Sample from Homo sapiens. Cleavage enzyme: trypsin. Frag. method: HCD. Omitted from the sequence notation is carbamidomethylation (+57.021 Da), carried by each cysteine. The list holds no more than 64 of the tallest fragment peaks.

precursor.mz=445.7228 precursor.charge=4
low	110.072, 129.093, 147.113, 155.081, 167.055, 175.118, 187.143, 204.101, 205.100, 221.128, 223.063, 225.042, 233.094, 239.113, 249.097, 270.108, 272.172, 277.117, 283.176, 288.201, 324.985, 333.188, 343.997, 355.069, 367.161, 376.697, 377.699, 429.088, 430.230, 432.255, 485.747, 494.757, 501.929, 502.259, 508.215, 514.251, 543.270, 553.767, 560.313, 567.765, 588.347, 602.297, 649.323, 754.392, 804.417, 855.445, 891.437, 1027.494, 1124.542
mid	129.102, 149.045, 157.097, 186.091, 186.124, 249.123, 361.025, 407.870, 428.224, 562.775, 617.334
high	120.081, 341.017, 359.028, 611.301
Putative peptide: FEPGKPPGDTHGQVGTR
Estimated confidence: 0.99
Modifications: none; Precursor error: -4.4 ppm; Bonds covered: 11 of 16; From protein: Activin receptor type-2B (ACVR2B, Q13705); Taxon: Homo sapiens; Neutral mass: 1778.862 Da
Ions assigned:
mz,ion
110.07,imm. H
120.08,imm. F
129.10,internal VG-CO
155.08,internal PG
157.10,internal VG
175.12,y1
186.12,internal GK
239.11,internal TH
249.12,a2
270.11,internal PGD
277.12,b2
283.18,internal PGK
333.19,y3
367.16,internal PPGD
376.70,y15(4+)
377.70,y7(2+)
407.87,y12(3+)
428.22,y8(2+)
432.26,y4
501.93,y15(3+)
502.26,y15(3+) M+1
508.22,internal PGDTH
514.25,y10(2+)
553.77,y11-H2O(2+)
560.31,y5
562.78,y11(2+)
602.30,y12-H2O(2+)
611.30,y12(2+)
617.33,y6
754.39,y7
855.45,y8
1027.49,y10
1124.54,y11